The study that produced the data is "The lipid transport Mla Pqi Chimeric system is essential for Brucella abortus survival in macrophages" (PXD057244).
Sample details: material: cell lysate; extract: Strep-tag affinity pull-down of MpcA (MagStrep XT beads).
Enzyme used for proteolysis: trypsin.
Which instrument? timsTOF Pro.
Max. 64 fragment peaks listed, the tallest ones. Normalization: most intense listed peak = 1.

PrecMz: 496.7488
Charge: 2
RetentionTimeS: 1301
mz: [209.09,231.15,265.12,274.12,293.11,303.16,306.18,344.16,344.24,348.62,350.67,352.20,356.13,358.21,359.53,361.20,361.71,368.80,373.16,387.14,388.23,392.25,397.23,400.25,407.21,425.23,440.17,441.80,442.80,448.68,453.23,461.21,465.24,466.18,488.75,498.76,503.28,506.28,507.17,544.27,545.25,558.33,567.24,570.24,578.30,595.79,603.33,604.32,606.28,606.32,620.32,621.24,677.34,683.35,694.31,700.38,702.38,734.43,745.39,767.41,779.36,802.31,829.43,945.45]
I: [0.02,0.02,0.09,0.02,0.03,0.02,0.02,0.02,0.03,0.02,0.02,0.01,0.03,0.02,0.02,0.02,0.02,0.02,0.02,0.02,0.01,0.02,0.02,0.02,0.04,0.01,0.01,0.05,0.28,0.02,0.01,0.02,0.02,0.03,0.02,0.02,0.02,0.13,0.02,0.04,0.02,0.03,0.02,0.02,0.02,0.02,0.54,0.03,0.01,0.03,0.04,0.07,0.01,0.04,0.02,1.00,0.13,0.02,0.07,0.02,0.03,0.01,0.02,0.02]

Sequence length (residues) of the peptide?
The peptide has 8 residues.

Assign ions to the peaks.
407.21 y3 +MTR
506.28 y4 +V
603.33 y5 +P
700.38 y6 +P
829.43 y7 +E
293.11 b2 +YE
683.35 y6-NH3
265.12 a2

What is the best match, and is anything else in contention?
{"YEPPVMTR": "99%"}

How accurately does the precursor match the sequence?
The mass error is +3.4 ppm, as the calculated m/z is 496.7471.

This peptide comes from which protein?
Penicillin-binding protein 1A (BruAb1_0926, Q57DJ4), residues 43 to 50.

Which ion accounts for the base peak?
The identity of the m/z 700.38 peak is y6: the last 6 residues (PPVMTR), charge 1+.